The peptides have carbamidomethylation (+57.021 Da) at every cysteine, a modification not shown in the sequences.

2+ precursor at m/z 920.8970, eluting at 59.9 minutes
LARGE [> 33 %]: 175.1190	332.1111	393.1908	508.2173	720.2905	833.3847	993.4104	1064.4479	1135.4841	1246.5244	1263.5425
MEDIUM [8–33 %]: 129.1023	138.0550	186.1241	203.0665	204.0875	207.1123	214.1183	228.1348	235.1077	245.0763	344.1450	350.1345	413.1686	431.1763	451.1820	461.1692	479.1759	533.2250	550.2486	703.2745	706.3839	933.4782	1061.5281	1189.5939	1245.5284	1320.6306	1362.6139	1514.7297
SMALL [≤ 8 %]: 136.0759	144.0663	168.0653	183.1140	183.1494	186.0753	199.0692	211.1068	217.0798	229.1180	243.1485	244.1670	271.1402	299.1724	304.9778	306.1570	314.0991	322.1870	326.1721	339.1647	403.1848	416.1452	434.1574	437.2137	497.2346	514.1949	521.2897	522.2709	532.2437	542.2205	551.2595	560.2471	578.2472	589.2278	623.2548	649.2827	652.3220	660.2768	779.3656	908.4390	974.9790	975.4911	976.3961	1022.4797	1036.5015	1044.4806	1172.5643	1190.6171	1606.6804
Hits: {"FSDEVQAACLPDDSMR": 0.99}
Elemental formula: C75H117N21O29S2 | Mass error: +1.5 ppm | Explained intensity: 77% | Observed mass: 1839.779 Da | Stretches of unproven order: F1-S2, P11-D12
Marked peaks: {"y1": 175.1190, "internal SD": 203.0665, "a2": 207.1123, "internal EV-H2O": 211.1068, "internal DE-CO": 217.0798, "internal VQ": 228.1348, "internal EV": 229.1180, "b2": 235.1077, "internal DE": 245.0763, "internal QAA": 271.1402, "internal VQA": 299.1724, "y2": 306.1570, "internal SDE-H2O": 314.0991, "internal LPD": 326.1721, "internal SDE": 332.1111, "internal DEV": 344.1450, "b3": 350.1345, "y3": 393.1908, "internal SDEV": 431.1763, "a4": 451.1820, "b4-H2O": 461.1692, "b4": 479.1759, "y4": 508.2173, "a5": 550.2486, "b5": 578.2472, "y6-NH3": 703.2745, "y6": 720.2905, "y7": 833.3847, "y8": 993.4104, "y9": 1064.4479, "y10": 1135.4841, "y11-H2O": 1245.5284, "y11-NH3": 1246.5244, "y11": 1263.5425, "y12": 1362.6139, "y14": 1606.6804}

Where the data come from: Source organism: Dreissena polymorpha. Digestion was done with trypsin. MS instrument: Q Exactive HF.